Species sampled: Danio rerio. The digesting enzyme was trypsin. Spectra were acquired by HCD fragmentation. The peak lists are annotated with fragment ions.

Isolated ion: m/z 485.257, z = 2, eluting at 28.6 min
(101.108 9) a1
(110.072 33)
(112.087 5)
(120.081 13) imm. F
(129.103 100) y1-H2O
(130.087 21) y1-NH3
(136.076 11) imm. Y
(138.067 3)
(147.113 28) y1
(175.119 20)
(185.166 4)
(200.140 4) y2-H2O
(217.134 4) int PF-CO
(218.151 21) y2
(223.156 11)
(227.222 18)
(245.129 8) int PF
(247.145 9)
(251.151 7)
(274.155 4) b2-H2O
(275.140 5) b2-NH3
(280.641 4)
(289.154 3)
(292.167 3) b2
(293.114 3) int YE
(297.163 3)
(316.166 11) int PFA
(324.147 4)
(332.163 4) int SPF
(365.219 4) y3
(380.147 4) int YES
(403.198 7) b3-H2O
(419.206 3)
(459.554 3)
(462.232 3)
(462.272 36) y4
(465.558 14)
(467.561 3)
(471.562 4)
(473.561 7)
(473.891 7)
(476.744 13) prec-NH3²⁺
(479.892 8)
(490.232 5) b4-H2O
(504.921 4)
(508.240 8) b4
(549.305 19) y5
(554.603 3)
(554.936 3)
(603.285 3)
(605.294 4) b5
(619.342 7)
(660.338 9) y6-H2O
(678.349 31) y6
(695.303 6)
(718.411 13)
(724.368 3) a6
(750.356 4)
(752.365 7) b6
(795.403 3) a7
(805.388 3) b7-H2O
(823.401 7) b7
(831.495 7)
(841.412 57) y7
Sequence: KYESPFAK, confident
Calculated mass: 968.4967 Da; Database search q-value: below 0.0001; Source protein: Galectin (lgals9l3, Q6TLH6); Observed mass: 968.499 Da; Residues whose order the peaks leave open: none